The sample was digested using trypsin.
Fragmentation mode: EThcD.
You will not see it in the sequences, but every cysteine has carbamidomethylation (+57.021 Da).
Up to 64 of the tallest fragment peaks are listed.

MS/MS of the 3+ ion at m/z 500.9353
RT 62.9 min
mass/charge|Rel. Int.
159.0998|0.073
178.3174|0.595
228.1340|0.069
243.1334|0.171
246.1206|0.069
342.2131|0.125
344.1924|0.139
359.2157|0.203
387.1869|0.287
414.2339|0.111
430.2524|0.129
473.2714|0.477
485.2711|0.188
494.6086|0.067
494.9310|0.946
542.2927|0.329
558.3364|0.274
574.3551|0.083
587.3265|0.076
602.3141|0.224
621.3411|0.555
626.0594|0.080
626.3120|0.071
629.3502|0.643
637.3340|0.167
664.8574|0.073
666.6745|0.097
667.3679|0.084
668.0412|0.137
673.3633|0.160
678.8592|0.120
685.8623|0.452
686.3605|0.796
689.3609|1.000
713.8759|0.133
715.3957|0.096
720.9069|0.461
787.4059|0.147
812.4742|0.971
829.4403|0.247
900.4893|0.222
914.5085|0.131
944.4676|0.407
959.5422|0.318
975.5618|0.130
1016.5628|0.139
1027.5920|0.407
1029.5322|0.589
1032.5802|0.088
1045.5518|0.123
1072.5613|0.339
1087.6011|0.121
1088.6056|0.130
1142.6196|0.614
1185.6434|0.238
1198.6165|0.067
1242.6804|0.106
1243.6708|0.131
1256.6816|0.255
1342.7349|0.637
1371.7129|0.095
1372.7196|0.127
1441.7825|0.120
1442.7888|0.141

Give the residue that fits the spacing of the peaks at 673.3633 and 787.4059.
Measured gap 114.0426 versus residue mass 114.0429: a match to asparagine (N).

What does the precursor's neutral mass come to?
1499.784 Da, where the mass equals 3 times (m/z − 1.00728).

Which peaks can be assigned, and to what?
574.3551 = y5, 1045.5518 = y9, 637.3340 = y11++ +LD, 1372.7196 = y12 +V, 246.1206 = z2 +DK, 558.3364 = z5 +KLA, 673.3633 = z6 +D, 787.4059 = z7 +N, 900.4893 = z8 +L, 1029.5322 = z9 +E, 678.8592 = z12++ +VLD, 228.1340 = b2 +QV, 473.2714 = c4, 602.3141 = c5 +E, 715.3957 = c6 +L, 829.4403 = c7 +N, 944.4676 = c8 +D, 1072.5613 = c9 +K, 1185.6434 = c10 +L, 1256.6816 = c11 +A, 1371.7129 = c12 +D, 686.3605 = c12++, 494.9310 = prec-H2O+++

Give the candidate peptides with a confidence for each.
QVLDELNDKLADK
ID confidence: confident, 99%